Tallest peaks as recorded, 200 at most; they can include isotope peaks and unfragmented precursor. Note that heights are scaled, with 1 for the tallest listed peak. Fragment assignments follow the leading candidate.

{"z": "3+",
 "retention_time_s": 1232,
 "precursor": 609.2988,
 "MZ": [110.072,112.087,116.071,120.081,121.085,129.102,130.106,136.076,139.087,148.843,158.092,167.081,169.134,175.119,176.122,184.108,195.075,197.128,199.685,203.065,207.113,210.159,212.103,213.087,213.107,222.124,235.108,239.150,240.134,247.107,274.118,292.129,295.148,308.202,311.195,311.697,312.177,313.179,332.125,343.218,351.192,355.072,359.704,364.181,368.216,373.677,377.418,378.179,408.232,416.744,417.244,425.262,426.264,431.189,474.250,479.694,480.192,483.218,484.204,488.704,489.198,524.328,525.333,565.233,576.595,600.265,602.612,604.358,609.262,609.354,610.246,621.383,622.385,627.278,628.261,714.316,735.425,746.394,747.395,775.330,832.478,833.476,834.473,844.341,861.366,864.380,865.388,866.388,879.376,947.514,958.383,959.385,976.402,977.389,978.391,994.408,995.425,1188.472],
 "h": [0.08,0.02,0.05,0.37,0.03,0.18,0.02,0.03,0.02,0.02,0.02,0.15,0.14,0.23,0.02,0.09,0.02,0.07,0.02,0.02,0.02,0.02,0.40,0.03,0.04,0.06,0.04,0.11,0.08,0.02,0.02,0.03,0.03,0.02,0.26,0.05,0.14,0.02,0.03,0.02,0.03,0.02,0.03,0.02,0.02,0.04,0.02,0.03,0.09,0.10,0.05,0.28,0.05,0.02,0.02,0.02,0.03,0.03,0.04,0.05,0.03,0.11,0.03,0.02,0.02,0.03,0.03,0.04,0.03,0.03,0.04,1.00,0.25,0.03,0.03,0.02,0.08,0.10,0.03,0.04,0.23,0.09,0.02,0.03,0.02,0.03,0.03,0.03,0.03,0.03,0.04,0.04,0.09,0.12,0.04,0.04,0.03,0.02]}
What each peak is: y1 +R = 175.119 | y2 +H = 312.177 | y3 +I = 425.262 | y4 +V = 524.328 | y5 +P = 621.383 | y5(2+) = 311.195 | y6 +N = 735.425 | y6(2+) = 368.216 | y7 +P = 832.478 | y7(2+) = 416.744 | y8 +D = 947.514 | y8(2+) = 474.250 | b8 = 879.376 | b9 +D = 994.408 | y1-17 = 158.092 | y2-17 = 295.148 | y3-17 = 408.232 | y5-17 = 604.358 | y6-17(2+) = 359.704 | b2-18 = 239.150 | b2-17 = 240.134 | b2-18(2+) = 120.081 | b4-18 = 483.218 | b4-17 = 484.204 | b6-18 = 627.278 | b6-17 = 628.261 | b7-17 = 775.330 | b8-18 = 861.366 | b8-18(2+) = 431.189 | b9-18 = 976.402 | b9-17 = 977.389 | b9-18(2+) = 488.704 | b9-17(2+) = 489.198 | b11-17 = 1188.472 | internal PV-28 = 169.134 | internal PN-28 = 184.108 | internal PV = 197.128 | internal SD = 203.065 | internal SF-28 = 207.113 | internal PN = 212.103 | internal DP = 213.087 | internal SF = 235.108 | internal GSF-18 = 274.118 | internal GSF = 292.129 | imm. H = 110.072 | imm. R-17 = 112.087 | y1 13C = 176.122 | internal PN 13C = 213.107 | y5(2+) 13C = 311.697 | y2 13C = 313.179 | y7(2+) 13C = 417.244 | y3 13C = 426.264 | y4 13C = 525.333 | y5 13C = 622.385 | y7 13C = 833.476 | y7 13C2 = 834.473 | b9-17 13C = 978.391
Shortlist:
  QKEDGSFSDPNPVIHR 0.99
Matched intensity: 79%; Backbone bonds with an ion: 8 of 15; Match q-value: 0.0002; Protein match: Complement C4 (LOC106573398, A0ABM3EVL7); Protein positions: 1112-1127; Species: Salmo salar

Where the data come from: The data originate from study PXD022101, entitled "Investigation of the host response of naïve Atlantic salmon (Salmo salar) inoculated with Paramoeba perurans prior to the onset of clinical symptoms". The sample was taken from Salmo salar. Enzyme: trypsin. The peptide ions were fragmented by HCD; the mass spectrometer was Q Exactive.